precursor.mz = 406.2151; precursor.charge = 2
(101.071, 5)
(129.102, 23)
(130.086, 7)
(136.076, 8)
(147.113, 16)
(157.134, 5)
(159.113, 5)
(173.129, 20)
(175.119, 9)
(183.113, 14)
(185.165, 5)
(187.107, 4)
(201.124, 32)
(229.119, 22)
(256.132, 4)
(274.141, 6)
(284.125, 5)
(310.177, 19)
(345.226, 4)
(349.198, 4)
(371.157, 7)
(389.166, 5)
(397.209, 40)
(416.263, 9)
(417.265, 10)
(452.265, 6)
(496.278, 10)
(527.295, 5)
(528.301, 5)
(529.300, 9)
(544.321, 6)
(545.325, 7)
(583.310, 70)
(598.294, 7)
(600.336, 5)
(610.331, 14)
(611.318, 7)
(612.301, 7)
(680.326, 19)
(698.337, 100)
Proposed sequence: LDSVSYK
Certainty: 99%
Next best: nothing close
Modified residues: none
Elemental formula: C36H58N8O13
Monoisotopic mass: 810.4123 Da
Bond coverage: 6 of 6
Protein's organism: Methanococcus maripaludis
Interpreted peaks: 129.102 y1-H2O; 130.086 y1-NH3; 136.076 Imm-Y; 147.113 y1; 159.113 SV-CO internal; 187.107 SV internal; 201.124 a2; 229.119 b2; 256.132 SVS-H2O internal; 274.141 SVS internal; 310.177 y2; 389.166 DSVS internal; 397.209 y3; 496.278 y4; 583.310 y5; 680.326 y6-H2O; 698.337 y6

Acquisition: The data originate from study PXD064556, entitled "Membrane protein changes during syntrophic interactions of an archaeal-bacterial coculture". Species in the dataset: Nitratidesulfovibrio vulgaris str. Hildenborough and Methanococcus maripaludis S2. The sample: treatment: monoculture; material: whole cells; medium: CCMA medium, anaerobic, 37 °C; time: stationary phase. Digestion of the proteins employed trypsin. The mass spectrometer used was Orbitrap Exploris 480, with HCD as the fragmentation method.